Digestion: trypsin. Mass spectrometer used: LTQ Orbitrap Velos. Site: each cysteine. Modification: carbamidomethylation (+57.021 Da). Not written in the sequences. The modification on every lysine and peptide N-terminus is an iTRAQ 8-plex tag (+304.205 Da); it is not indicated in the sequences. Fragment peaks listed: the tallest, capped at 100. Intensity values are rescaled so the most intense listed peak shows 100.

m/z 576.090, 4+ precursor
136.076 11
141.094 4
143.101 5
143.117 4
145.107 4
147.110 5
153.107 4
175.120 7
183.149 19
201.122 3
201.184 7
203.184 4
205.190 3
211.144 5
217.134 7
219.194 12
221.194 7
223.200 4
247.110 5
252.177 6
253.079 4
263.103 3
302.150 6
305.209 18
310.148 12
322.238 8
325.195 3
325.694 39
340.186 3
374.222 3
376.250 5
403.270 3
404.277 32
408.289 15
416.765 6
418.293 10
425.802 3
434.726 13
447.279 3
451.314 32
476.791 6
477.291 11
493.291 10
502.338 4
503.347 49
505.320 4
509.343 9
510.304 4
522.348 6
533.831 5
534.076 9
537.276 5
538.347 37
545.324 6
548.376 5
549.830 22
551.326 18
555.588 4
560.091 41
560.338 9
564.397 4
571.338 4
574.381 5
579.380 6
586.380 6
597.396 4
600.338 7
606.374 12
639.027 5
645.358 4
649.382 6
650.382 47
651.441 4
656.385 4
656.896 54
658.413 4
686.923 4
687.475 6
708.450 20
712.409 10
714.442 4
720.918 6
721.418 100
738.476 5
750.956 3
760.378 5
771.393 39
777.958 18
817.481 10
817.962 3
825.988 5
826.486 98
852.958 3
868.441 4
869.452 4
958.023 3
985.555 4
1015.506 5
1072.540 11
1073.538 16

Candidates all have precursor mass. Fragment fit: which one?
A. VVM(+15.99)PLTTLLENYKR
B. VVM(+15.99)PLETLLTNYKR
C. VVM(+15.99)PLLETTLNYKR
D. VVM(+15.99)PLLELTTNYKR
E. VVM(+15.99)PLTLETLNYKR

B fits best. Totals of matched b and y ions: 9 for A, 13 for B, 10 for C, 11 for D and 10 for E.

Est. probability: 0.99
Peak labels:
175.120,y1
493.291,y5(2+)
549.830,y6(2+)
606.374,y7(2+)
656.896,y8(2+)
721.418,y9(2+)
777.958,y10(2+)
826.486,y11(2+)
551.326,y11(3+)
600.338,y12(3+)
404.277,b1
503.347,b2
650.382,b3
712.409,y9-H2O(2+)
817.481,y11-H2O(2+)
560.091,precursor-CH4SO(4+)
183.149,int(PL-CO)
211.144,int(PL)
247.110,int(VM(+15.99))
340.186,int(PLE)
136.076,imm(Y)
305.209,intact tag
560.338,precursor-CH4SO(4+)+i